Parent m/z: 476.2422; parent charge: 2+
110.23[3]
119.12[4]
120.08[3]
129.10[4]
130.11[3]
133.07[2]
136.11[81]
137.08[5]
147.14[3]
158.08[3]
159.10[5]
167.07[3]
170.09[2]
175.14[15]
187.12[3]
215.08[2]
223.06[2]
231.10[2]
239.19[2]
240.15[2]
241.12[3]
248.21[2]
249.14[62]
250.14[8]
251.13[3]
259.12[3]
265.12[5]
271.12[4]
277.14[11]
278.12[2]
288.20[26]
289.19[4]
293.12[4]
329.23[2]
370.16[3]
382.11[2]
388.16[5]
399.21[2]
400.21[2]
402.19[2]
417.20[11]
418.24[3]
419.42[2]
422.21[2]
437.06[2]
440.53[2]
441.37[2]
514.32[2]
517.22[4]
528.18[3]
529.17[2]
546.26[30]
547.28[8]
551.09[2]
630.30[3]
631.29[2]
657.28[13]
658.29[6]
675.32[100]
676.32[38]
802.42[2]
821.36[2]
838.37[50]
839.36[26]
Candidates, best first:
1. LYQ(+0.98)EEIR	0.99
Modified residues: deamidation on Q3; Elemental formula: C42H66N10O15; Monoisotopic mass: 950.4709 Da
Peak identities: 136.11: immonium Y, 158.08: y1-NH3+, 175.14: y1+, 249.14: a2+, 259.12: b2-H2O+, 271.12: y2-NH3+, 277.14: b2+, 288.20: y2+, 388.16: b3-H2O+, 417.20: y3+, 418.24: y3+ iso1, 517.22: b4-H2O+, 528.18: y4-H2O+, 546.26: y4+, 547.28: y4+ iso1, 657.28: y5-H2O+, 675.32: y5+, 676.32: y5+ iso1, 838.37: y6+, 839.36: y6+ iso1

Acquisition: The sample under study is from Plasmodium berghei anka. The fragment scans are low resolution (about ±0.5 m/z).